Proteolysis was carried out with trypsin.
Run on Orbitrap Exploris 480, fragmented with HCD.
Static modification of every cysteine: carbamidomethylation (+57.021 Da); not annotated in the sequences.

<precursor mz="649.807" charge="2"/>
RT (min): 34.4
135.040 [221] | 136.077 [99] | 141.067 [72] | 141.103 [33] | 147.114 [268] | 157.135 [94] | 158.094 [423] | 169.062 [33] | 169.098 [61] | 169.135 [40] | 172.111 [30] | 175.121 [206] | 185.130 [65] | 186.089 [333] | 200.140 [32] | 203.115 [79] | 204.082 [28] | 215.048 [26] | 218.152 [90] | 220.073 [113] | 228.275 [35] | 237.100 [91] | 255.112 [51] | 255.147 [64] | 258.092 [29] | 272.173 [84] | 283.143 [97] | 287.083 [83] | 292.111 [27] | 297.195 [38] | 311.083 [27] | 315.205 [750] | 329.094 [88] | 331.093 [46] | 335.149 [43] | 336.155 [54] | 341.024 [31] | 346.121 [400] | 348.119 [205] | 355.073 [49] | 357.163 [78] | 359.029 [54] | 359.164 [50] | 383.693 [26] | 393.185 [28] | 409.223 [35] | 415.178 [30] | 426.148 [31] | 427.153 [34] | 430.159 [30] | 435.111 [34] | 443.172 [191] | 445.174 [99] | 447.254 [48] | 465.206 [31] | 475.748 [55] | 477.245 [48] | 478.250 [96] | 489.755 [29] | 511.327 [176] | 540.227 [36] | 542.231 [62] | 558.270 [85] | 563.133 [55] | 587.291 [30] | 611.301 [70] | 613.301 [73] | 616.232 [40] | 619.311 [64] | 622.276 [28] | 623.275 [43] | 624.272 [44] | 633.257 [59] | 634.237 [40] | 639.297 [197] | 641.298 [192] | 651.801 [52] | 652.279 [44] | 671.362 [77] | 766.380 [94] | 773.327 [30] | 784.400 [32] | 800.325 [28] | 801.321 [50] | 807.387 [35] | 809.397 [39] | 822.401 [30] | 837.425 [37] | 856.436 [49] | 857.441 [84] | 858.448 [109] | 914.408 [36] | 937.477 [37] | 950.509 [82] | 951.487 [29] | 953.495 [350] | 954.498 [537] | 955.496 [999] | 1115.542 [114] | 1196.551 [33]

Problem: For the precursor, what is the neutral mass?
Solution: The value is 1297.599 Da, the product of (m/z − 1.00728) and 2.

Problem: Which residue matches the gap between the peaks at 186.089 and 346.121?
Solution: gap=160.032; residue=cysteine (C) with carbamidomethylation; residue mass=160.031

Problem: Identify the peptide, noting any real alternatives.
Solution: NACPGQCPVPAK
Posterior probability: 0.99
Runners-up: none found

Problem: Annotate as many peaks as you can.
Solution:
147.114,y_1
158.094,a_2
169.062,b_2-NH3
186.089,b_2
200.140,y_2-H2O
218.152,y_2
283.143,int. PGQ
297.195,y_3-H2O
315.205,y_3
329.094,b_3-NH3
346.121,b_3
357.163,int. CPV
415.178,a_4
426.148,b_4-NH3
443.172,b_4
477.245,y_9^2
511.327,y_5
540.227,int. PGQCP
639.297,int. PGQCPV
641.298,precursor-NH3^2
671.362,y_6
856.436,y_8
953.495,y_9

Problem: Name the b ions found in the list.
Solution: b2, b3 and b4.

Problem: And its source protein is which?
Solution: EGF-like domain-containing protein (A0A8R2QUI5), residues 1833 to 1844; number of other genes with the same peptide: 4.

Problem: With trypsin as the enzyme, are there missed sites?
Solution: The peptide contains none.